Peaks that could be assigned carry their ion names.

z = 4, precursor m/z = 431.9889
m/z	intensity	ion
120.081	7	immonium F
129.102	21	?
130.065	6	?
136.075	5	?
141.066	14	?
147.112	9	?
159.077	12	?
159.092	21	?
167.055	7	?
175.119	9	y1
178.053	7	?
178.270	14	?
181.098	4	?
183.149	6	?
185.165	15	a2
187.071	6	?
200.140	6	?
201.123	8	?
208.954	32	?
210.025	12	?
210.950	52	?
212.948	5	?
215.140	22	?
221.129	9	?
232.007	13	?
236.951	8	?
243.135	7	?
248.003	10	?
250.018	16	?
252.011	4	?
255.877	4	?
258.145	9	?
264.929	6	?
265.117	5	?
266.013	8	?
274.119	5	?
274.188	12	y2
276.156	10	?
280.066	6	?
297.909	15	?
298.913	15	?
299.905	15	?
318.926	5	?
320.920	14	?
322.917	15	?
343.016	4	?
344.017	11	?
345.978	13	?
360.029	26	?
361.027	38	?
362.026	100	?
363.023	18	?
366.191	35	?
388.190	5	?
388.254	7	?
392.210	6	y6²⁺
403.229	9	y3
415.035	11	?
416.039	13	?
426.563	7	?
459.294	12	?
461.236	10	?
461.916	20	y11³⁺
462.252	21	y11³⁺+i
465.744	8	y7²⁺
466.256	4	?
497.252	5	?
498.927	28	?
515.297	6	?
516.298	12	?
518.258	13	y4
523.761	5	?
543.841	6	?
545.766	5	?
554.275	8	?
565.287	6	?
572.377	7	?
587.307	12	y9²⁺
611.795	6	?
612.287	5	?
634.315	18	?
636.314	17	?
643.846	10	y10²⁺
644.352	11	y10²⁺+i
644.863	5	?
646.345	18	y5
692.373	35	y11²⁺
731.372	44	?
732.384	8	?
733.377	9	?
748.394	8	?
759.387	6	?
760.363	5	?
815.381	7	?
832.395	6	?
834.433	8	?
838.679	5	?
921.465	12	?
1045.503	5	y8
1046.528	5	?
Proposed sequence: VIEPLKDFHKDEVR
Probability: 90%
Molecular formula: C78H125N21O23
Theoretical neutral mass: 1723.9257 Da
Intensity explained: 17%
Backbone bonds with an ion: 11 of 13
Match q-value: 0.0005
Protein match: GMP synthase [glutamine-hydrolyzing] (Gmps, Q3THK7)
Location: 407-420
Organism: Mus musculus
Observed mass: 1723.926 Da

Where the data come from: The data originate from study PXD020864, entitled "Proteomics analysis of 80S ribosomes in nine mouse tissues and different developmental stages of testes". The specimen is from Mus musculus. Recorded for this sample: material: testis; time: adult; extract: 80S ribosome (monosome) proteins. Peptides were generated by digestion with trypsin. Acquisition: HCD on Orbitrap Fusion Lumos.